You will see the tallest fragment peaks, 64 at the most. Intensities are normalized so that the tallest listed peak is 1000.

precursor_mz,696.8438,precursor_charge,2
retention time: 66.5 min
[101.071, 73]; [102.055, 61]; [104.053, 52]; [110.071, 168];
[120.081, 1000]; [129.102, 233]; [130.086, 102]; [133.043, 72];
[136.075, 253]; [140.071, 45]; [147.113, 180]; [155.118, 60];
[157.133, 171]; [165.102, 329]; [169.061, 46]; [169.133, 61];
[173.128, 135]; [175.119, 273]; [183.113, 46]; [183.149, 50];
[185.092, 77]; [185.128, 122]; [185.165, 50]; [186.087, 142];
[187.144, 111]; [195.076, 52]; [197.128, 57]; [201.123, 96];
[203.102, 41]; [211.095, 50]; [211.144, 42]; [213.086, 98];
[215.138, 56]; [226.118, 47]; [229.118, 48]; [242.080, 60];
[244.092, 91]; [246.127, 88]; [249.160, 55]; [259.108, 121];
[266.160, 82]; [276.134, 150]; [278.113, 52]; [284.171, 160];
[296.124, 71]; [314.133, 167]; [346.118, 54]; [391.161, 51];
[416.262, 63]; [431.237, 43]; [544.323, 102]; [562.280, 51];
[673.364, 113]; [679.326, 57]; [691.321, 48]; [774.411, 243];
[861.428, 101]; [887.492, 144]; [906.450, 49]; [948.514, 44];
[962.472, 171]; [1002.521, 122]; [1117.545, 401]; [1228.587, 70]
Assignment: FQDDLTEQLQR, probability 0.99
Modified residues: none
Elemental formula: C59H93N17O22
Monoisotopic mass: 1391.6681 Da
Error: +3.5 ppm
Share of listed intensity explained: 40%
Bond coverage: 8 of 10
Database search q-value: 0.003
Precursor neutral mass: 1391.673 Da
Peptide ends: one end was not made by the enzyme
Peak labels: {"175.119": "y1", "416.262": "y3", "544.323": "y4", "673.364": "y5", "774.411": "y6", "887.492": "y7", "1002.521": "y8", "1117.545": "y9", "276.134": "b2", "391.161": "b3", "1228.587": "y10-NH3", "259.108": "b2-NH3", "101.071": "Imm-Q", "102.055": "Imm-E", "120.081": "Imm-F"}

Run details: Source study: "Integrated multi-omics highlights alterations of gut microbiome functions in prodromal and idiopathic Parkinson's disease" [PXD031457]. The sample: organism: human gut metagenome; material: feces. The digestion used trypsin. Mass spectrometer used: Q Exactive HF.